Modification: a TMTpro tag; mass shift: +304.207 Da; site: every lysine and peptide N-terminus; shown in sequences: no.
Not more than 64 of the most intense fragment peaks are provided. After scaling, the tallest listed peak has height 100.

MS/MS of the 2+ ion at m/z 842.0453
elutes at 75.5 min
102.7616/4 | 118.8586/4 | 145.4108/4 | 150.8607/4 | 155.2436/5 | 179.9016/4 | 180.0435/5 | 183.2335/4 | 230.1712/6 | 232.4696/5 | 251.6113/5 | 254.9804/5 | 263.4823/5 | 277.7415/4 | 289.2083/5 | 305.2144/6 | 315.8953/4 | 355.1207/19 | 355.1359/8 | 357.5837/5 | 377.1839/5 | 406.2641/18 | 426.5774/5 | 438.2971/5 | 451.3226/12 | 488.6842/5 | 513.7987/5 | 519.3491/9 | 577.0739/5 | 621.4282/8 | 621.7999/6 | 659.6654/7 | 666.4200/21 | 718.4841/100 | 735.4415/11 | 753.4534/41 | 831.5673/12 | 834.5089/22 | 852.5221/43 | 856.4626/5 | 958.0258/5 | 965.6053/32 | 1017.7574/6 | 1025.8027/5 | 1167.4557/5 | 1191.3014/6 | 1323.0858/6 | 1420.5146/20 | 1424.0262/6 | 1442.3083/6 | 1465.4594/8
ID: TLFSVLPGLK
P(correct): 99%
Calculated monoisotopic mass: 1682.0628 Da
Error: +7.9 ppm
Explained intensity: 59%
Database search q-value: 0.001
Precursor neutral mass: 1682.076 Da
Residues the ladder does not order: G8-L9
What each peak is:
y1+ 451.32
y3+ 621.43
y4+ 718.48
y5+ 831.57
b1+ 406.26
b2+ 519.35
b3+ 666.42
b4+ 753.45
b5+ 852.52
b6+ 965.61
b4-H2O+ 735.44
b5-H2O+ 834.51
intact tag 305.21

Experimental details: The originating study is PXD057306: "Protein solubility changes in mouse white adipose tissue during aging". The origin of the sample is Mus musculus. The study examines how protein solubility (the insoluble proteome) changes in mouse white adipose tissue with aging. Soluble and insoluble tissue fractions were labeled with 18-plex TMT, pooled into one mix, and analyzed as a series of basic pH reverse phase fractions. Experimental condition: run type: fraction series; material: white adipose tissue; fraction: basic pH reverse phase fraction 26. The proteins were cleaved with trypsin. Fragmentation: HCD; instrument: Q Exactive HF.